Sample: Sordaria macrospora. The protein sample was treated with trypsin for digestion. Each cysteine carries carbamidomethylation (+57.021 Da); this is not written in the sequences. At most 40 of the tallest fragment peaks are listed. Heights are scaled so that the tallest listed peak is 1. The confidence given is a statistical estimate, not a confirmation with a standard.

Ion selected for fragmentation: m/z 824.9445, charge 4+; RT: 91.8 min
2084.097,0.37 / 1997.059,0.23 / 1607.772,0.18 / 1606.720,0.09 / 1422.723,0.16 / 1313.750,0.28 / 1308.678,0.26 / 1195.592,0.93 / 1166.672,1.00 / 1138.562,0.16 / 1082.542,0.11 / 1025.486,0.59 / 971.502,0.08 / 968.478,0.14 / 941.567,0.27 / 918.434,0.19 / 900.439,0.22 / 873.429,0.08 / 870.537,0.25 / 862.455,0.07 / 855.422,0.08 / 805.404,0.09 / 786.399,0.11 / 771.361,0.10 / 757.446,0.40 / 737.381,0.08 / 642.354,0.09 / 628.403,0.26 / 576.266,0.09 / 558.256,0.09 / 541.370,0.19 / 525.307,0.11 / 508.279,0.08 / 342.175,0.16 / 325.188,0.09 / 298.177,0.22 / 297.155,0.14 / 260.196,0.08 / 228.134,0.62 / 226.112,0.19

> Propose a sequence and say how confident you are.
INPLSPDYLSLSGSTSTHLFPQAIESPALLK, near certain, 99%

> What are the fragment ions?
- 260.196: y2
- 541.370: y5
- 628.403: y6
- 757.446: y7
- 870.537: y8
- 941.567: y9
- 1166.672: y11
- 1313.750: y12
- 1997.059: y19
- 2084.097: y20
- 228.134: b2
- 325.188: b3
- 525.307: b5
- 737.381: b7
- 900.439: b8
- 508.279: b5-NH3
- 1082.542: b10-H2O
- 297.155: int(PQA)
- 298.177: int(PLS)
- 576.266: int(PDYLS)
Apparently also in the isolation window: NLNIGLGYMEAWIR (2+, m/z 825.43): b3 342.175, y6 805.404, y8 1025.486, y10 1195.592, y11 1308.678, y12 1422.723